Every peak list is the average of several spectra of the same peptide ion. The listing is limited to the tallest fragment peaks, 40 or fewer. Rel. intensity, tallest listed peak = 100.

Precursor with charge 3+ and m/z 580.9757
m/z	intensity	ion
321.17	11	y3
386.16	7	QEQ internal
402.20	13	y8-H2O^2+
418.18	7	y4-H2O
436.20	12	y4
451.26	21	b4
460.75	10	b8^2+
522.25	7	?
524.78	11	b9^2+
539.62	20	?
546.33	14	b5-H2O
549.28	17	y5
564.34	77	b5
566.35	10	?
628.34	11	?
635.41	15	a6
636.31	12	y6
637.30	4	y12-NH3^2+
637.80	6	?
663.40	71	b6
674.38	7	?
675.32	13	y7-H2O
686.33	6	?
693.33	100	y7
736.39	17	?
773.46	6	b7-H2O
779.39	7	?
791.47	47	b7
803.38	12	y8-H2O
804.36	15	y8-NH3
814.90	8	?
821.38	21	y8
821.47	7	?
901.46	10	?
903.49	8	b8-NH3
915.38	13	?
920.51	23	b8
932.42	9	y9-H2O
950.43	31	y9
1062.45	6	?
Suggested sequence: VLHTIVQEQGSLDSSK
Certainty: 99%
Backbone bonds with an ion: 10 of 15
Order not shown by the fragments: V1-T4, S14-K16

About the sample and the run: Sample source (organism): Zea mays. MS2 fragmentation method: CID.